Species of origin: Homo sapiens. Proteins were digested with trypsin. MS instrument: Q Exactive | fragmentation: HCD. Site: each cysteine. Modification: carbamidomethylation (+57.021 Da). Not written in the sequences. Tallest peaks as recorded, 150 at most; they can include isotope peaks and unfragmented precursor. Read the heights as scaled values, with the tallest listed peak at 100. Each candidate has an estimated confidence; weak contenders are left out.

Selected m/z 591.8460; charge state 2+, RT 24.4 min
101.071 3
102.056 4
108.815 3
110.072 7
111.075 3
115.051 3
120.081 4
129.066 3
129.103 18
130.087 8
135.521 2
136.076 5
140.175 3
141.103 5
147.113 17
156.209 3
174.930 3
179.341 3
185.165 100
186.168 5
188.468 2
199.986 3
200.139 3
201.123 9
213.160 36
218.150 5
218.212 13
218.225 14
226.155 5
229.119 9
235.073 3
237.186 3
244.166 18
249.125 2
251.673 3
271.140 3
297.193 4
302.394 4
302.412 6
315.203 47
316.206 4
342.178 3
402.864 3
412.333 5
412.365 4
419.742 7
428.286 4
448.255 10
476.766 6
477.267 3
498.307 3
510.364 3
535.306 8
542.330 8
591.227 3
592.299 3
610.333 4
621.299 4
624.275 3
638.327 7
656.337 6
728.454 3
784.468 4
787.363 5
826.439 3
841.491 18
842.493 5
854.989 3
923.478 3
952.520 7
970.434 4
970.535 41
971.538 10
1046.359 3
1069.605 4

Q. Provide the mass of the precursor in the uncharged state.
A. 1181.677 Da, found by subtracting 1.00728 from the m/z and multiplying the difference by 2.

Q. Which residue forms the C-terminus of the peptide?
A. Lysine [K].

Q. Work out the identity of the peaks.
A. 102.056: imm E | 129.103: y1-H2O | 130.087: y1-NH3 | 147.113: y1 | 185.165: a2 | 186.168: a2 13C | 200.139: y2-H2O | 201.123: y2-NH3 | 213.160: b2 | 218.150: y2 | 229.119: int VE | 297.193: y3-H2O | 315.203: y3 | 316.206: y3 13C | 428.286: y4 | 476.766: y8-H2O²⁺ | 477.267: y8-H2O²⁺ 13C | 535.306: y9²⁺ | 542.330: y5 | 784.468: y6 | 841.491: y7 | 842.493: y7 13C | 952.520: y8-H2O | 970.535: y8 | 971.538: y8 13C | 1069.605: y9

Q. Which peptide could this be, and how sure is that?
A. IVEGK[GG]NLPAK
Confidence: near certain, 99%

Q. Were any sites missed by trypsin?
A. No missed cleavages.

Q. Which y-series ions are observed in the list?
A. y1, y2, y3, y4, y5, y6, y7, y8 and y9.

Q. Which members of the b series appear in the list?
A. b2.

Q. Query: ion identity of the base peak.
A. Peak at m/z 185.165, assigned a2: the first 2 residues (IV), charge 1+, minus CO.